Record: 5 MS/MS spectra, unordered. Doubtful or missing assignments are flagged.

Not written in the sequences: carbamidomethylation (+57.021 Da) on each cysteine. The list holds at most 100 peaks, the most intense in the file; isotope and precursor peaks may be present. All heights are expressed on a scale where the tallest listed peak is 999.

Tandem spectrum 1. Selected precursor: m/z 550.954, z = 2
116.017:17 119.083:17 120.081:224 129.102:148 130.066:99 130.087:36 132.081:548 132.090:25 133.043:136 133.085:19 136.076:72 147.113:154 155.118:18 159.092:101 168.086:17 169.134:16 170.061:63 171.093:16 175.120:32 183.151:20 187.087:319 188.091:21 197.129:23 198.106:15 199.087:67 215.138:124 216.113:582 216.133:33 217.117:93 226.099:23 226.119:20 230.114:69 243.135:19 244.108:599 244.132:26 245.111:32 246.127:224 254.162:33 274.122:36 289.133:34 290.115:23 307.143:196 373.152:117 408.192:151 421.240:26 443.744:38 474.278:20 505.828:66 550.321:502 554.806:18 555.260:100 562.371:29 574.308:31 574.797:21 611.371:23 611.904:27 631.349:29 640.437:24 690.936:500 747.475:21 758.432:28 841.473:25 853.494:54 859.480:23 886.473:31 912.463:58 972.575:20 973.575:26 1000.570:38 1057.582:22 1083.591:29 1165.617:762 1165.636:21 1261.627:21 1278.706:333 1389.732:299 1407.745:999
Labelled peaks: none made
Best match: not identified

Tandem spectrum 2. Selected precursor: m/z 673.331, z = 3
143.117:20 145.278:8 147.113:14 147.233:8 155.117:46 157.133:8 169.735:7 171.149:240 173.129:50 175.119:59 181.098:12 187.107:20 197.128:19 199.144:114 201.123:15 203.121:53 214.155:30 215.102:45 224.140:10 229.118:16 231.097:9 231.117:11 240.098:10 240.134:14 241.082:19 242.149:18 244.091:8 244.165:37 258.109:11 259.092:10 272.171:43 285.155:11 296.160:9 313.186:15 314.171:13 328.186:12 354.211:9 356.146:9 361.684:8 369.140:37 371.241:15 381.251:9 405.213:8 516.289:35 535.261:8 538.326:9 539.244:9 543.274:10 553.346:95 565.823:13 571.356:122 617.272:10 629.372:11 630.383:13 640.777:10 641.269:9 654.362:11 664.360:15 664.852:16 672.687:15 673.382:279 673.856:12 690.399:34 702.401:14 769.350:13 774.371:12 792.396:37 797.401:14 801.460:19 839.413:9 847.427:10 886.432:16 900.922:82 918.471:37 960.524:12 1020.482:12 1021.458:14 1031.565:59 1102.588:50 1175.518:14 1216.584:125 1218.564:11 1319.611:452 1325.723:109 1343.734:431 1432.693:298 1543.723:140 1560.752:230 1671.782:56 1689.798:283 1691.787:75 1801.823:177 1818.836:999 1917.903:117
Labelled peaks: none made
Best match: no reliable match

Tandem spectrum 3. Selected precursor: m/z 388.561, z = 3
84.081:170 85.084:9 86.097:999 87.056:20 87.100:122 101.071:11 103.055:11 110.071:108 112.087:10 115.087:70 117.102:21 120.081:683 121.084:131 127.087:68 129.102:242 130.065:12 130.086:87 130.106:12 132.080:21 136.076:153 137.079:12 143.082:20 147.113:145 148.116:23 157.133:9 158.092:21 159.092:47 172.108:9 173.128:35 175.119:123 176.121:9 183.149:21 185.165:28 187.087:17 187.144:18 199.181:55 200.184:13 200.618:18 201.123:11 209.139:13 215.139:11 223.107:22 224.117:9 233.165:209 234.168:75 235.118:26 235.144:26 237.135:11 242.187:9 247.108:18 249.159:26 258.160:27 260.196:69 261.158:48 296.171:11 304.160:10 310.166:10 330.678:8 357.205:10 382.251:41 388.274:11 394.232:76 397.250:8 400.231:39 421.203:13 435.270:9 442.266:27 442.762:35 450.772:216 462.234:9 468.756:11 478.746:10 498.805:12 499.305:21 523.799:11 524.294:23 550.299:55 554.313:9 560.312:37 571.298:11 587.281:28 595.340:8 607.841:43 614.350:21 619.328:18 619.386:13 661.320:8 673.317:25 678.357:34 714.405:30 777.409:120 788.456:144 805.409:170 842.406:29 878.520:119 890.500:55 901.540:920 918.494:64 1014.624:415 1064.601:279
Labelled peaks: 147.113 is y1 | 260.196 is y2 | 382.251 is y6 2+ | 878.520 is y7 | 1064.601 is y8 | 129.102 is y1-H2O | 130.086 is y1-NH3 | 242.187 is y2-H2O | 523.799 is y8-H2O 2+ | 524.294 is y8-NH3 2+ | 258.160 is a2 | 571.298 is int. WDRL | 84.081 is imm. K-NH3 | 86.097 is imm. L/I | 110.071 is imm. H | 112.087 is imm. R-NH3 | 159.092 is imm. W | 85.084 is imm. K-NH3 isotope | 87.100 is imm. L/I isotope | 130.106 is y1-H2O isotope | 148.116 is y1 isotope
Best match: VWDRLPHLK
Confidence: high, 85%
Alternatives: none

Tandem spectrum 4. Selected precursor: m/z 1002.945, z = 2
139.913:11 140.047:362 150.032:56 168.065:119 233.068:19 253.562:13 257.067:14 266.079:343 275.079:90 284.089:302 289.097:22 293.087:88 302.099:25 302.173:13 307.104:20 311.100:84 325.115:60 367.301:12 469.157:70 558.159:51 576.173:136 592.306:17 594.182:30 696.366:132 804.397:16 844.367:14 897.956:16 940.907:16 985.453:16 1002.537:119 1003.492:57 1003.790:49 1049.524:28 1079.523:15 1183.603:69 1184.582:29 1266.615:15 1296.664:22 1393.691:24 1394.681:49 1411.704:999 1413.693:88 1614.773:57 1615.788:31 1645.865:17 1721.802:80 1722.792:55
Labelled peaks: none made
Best match: unidentified

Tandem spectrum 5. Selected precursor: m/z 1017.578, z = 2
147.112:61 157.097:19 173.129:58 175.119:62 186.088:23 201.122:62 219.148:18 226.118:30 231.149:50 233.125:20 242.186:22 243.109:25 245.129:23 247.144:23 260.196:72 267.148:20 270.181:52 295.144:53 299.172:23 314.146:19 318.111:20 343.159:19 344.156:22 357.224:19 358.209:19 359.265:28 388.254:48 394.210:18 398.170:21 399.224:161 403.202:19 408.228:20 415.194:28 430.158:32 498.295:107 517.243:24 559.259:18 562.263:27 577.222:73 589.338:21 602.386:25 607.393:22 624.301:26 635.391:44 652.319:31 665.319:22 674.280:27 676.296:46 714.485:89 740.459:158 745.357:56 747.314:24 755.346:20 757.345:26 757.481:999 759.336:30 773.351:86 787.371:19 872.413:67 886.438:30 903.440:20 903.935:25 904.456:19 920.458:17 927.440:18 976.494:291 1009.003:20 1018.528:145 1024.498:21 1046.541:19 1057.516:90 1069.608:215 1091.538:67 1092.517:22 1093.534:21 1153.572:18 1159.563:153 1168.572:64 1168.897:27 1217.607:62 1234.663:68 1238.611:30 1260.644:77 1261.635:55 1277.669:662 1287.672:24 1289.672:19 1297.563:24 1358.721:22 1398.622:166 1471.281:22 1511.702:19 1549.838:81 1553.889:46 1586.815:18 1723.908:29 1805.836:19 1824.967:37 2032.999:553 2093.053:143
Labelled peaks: none made
Best match: no reliable match

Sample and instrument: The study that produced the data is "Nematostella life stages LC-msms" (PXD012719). Source organism: Nematostella vectensis. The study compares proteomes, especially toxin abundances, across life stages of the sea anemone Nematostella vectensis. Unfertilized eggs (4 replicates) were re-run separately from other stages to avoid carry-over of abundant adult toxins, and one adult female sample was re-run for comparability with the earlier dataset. The digestion used trypsin. Spectra from Q Exactive. Charge deconvolution was applied to those fragments whose charge was readable.